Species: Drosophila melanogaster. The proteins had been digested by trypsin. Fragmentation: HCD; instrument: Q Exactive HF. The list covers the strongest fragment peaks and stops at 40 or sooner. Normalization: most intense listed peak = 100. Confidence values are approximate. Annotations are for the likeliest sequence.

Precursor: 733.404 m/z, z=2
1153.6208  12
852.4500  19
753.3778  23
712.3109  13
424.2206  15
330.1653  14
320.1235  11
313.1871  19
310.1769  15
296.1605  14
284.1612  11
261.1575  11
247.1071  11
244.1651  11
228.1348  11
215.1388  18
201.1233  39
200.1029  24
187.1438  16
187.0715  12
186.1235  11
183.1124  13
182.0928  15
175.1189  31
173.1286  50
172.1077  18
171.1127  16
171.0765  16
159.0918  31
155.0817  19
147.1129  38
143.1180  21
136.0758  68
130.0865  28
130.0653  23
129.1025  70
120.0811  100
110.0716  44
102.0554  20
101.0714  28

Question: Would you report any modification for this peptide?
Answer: No modification to report.

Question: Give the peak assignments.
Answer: 147.1129 -> y1 | 310.1769 -> y2 | 424.2206 -> y3 | 753.3778 -> y6 | 852.4500 -> y7 | 1153.6208 -> y10 | 200.1029 -> b2 | 313.1871 -> b3 | 129.1025 -> y1-H2O | 130.0865 -> y1-NH3 | 182.0928 -> b2-H2O | 296.1605 -> b3-NH3 | 101.0714 -> a1 | 172.1077 -> a2 | 330.1653 -> SEI internal | 102.0554 -> Imm-E | 136.0758 -> Imm-Y

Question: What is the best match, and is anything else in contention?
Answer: QALSTLVSEINYK, 0.99

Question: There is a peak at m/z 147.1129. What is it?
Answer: The peak at m/z 147.1129 belongs to y1, i.e. the last residue (K), charge 1+.